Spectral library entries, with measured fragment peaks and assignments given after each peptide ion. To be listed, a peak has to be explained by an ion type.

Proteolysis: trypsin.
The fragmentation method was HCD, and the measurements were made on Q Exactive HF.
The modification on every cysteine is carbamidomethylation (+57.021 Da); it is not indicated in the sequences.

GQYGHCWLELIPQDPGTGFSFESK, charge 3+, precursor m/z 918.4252
1. 120.08 (I=15) imm. F
2. 129.10 (I=16) y1-H2O
3. 130.09 (I=5) y1-NH3
4. 136.08 (I=14) imm. Y
5. 147.11 (I=9) y1
6. 159.09 (I=9) imm. W
7. 186.09 (I=8) b2
8. 198.12 (I=12) PQ-CO internal
9. 215.14 (I=6) LE-CO internal
10. 226.12 (I=35) PQ internal
11. 234.15 (I=15) y2
12. 243.13 (I=8) LE internal
13. 244.09 (I=7) QD internal
14. 341.15 (I=50) PQD internal
15. 460.22 (I=4) PGTGF internal
16. 501.72 (I=4) b8 2+
17. 510.26 (I=6) y4
18. 528.75 (I=6) y10 2+
19. 543.23 (I=8) b5
20. 566.24 (I=11) b9 2+
21. 597.29 (I=14) y5
22. 622.78 (I=5) b10 2+
23. 690.32 (I=5) y13-NH3 2+
24. 698.82 (I=16) y13 2+
25. 703.26 (I=11) b6
26. 744.36 (I=6) y6
27. 801.38 (I=15) y7
28. 889.34 (I=13) b7
29. 902.43 (I=8) y8
30. 959.45 (I=11) y9
31. 974.43 (I=5) a8
32. 1002.43 (I=19) b8
33. 1038.49 (I=10) y10-H2O
34. 1056.50 (I=100) y10
35. 1131.47 (I=52) b9
36. 1171.53 (I=18) y11
37. 1216.56 (I=8) a10
38. 1244.55 (I=44) b10
39. 1329.64 (I=5) a11
40. 1357.64 (I=21) b11
41. 1396.64 (I=31) y13
Chance of being right: 0.99

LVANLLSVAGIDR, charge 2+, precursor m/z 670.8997
1. 143.12 (I=8) VA-CO internal
2. 158.09 (I=7) y1-NH3
3. 171.11 (I=7) VA internal
4. 173.13 (I=3) LS-CO internal
5. 175.12 (I=46) y1
6. 183.11 (I=4) LS-H2O internal
7. 185.16 (I=100) a2
8. 186.09 (I=28) AN internal
9. 187.11 (I=4) SV internal
10. 199.18 (I=6) LL-CO internal
11. 200.14 (I=9) NL-CO internal
12. 201.12 (I=4) LS internal
13. 213.16 (I=58) b2
14. 227.18 (I=6) LL internal
15. 228.13 (I=8) NL internal
16. 273.12 (I=5) y2-NH3
17. 284.20 (I=9) b3
18. 285.16 (I=11) VAN internal
19. 290.15 (I=4) y2
20. 299.17 (I=19) ANL internal
21. 341.22 (I=5) NLL internal
22. 370.25 (I=6) a4
23. 381.22 (I=4) b4-NH3
24. 398.24 (I=11) b4
25. 412.25 (I=6) ANLL internal
26. 460.25 (I=12) y4
27. 483.33 (I=4) a5
28. 494.30 (I=4) b5-NH3
29. 511.33 (I=7) b5
30. 531.29 (I=18) y5
31. 630.36 (I=15) y6
32. 717.39 (I=58) y7
33. 812.46 (I=3) y8-H2O
34. 830.47 (I=54) y8
35. 943.56 (I=15) y9
36. 1057.60 (I=15) y10
37. 1111.62 (I=4) y11-NH3
38. 1128.64 (I=32) y11
Chance of being right: 0.99

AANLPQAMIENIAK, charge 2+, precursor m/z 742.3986
1. 129.10 (I=18) y1-H2O
2. 130.09 (I=8) y1-NH3
3. 143.08 (I=28) b2
4. 147.11 (I=17) y1
5. 200.14 (I=21) y2-H2O
6. 201.12 (I=8) y2-NH3
7. 218.15 (I=9) y2
8. 257.12 (I=100) b3
9. 297.16 (I=20) PQA internal
10. 325.19 (I=8) NLP internal
11. 342.22 (I=16) a4
12. 357.18 (I=5) IEN internal
13. 370.21 (I=8) b4
14. 428.20 (I=14) PQAM internal
15. 445.28 (I=9) y4
16. 541.28 (I=10) PQAMI internal
17. 574.32 (I=12) y5
18. 670.32 (I=10) PQAMIE internal
19. 687.41 (I=11) y6
20. 818.45 (I=12) y7
21. 1017.54 (I=12) y9
22. 1097.57 (I=5) y10-NH3
23. 1114.59 (I=66) y10
Chance of being right: 0.95

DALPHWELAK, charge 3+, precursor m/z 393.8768
1. 129.10 (I=62) y1-H2O
2. 130.09 (I=41) y1-NH3
3. 147.11 (I=49) y1
4. 159.08 (I=100) a2
5. 159.09 (I=14) imm. W
6. 187.07 (I=26) b2
7. 200.14 (I=3) y2-H2O
8. 201.12 (I=4) y2-NH3
9. 218.15 (I=16) y2
10. 331.24 (I=8) y3
11. 429.21 (I=4) WEL internal
12. 453.19 (I=4) HWE internal
13. 460.28 (I=4) y4
14. 550.24 (I=7) PHWE internal
15. 566.27 (I=5) HWEL internal
16. 646.36 (I=19) y5
17. 663.33 (I=4) PHWEL internal
18. 734.37 (I=3) PHWELA internal
19. 783.41 (I=9) y6
Chance of being right: 0.99